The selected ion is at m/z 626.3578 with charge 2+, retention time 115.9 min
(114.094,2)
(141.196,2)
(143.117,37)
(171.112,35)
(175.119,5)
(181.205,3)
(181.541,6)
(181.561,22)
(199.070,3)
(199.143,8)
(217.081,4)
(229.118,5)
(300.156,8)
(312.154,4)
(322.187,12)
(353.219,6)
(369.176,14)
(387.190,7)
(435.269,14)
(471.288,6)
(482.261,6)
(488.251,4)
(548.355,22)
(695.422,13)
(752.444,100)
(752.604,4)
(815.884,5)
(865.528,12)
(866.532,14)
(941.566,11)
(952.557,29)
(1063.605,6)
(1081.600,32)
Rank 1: AVESLGFILFR
Posterior probability: 99%
Chemical formula: C60H94N14O15
Calculated mass: 1250.7023 Da
Share of listed intensity explained: 77%
Bonds covered: 9 of 10
Protein match: 26S proteasome non-ATPase regulatory subunit 1 (Psmd1, Q3TXS7)
Position in protein: 618-628
Taxon: Mus musculus
Neutral mass: 1250.701 Da
Cleavage: one end was not made by the enzyme
Residues the ladder does not order: A1-V2
Fragment ions:
ion	m/z
a2	143.12
b2	171.11
y1	175.12
internal ES-H2O	199.07
internal ES	217.08
internal VE	229.12
b3	300.16
y2	322.19
b4-H2O	369.18
b4	387.19
y3	435.27
b5-H2O	482.26
y4	548.36
y5	695.42
y6	752.44
y7	865.53
y8	952.56
y9	1081.60

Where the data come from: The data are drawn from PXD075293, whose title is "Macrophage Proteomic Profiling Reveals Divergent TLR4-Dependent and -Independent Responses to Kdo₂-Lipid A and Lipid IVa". This one is from Mus musculus. Conditions of this sample: strain: immortalized bone-marrow-derived macrophages (iBMDM); material: cells; genotype: wild type; treatment: Pam3CSK4 priming then transfected Kdo2-lipid A (double stimulation); time: 6 h priming then 24 h transfection. Enzymatic digestion was performed using trypsin. Instrument: LTQ Orbitrap Elite; fragmentation: HCD.